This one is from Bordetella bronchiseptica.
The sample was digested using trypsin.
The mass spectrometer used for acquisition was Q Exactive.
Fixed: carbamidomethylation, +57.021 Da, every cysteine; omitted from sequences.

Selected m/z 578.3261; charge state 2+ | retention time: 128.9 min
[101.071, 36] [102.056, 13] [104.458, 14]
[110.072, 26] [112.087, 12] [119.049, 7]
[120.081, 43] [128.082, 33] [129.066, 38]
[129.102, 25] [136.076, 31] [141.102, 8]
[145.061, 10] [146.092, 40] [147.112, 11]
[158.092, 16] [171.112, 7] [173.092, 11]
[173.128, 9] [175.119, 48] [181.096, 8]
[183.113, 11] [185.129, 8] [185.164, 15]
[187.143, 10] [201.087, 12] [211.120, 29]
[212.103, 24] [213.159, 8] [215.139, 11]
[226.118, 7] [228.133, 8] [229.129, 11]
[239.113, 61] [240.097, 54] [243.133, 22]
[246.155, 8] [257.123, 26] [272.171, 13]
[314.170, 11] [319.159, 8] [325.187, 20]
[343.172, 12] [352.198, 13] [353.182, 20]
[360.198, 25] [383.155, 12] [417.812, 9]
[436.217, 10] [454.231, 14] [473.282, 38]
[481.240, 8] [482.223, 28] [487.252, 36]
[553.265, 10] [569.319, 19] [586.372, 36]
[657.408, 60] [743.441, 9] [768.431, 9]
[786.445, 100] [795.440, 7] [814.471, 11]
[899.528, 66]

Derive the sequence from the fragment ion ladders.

Precursor: m/z 578.3261; charge: 2+; neutral mass: 1154.638 Da.

Reading from the C-terminal end, the y series starts at water plus a proton (19.018):
y1 175.119: +156.101 = R
y2 246.155: +71.036 = A
y3 360.198: +114.043 = N
y4 473.282: +113.084 = L/I
y5 586.372: +113.090 = L/I
y6 657.408: +71.036 = A
y7 786.445: +129.037 = E
y8 899.528: +113.083 = L/I
Step from the last y ion to MH+: 256.12 = a mass that would fit Q + Q

That gives [256.12]LEALLNAR; these steps do not settle the rest. Any L could be I.

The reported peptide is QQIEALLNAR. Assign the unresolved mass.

256.12 = QQ (calculated 256.117)
The peptide's calculated mass is 1154.641 Da.

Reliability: 99%
Fragment annotation: y1 = 175.119; y2 = 246.155; y3 = 360.198; y4 = 473.282; y5 = 586.372; y6 = 657.408; y7 = 786.445; y8 = 899.528; b2 = 257.123; y1-17 = 158.092; y3-17 = 343.172; y7-18 = 768.431; b2-18 = 239.113; b2-17 = 240.097; b3-18 = 352.198; b3-17 = 353.182; b4-18 = 481.240; b4-17 = 482.223; b5-17 = 553.265; a1 = 101.071; a2 = 229.129; prec-18^2 = 569.319; internal EA-28 = 173.092; internal AL = 185.129; internal EA = 201.087; internal IE-28 = 215.139; internal LN = 228.133; internal IE = 243.133; internal IEA = 314.170; imm(E) = 102.056; imm(R-17) = 112.087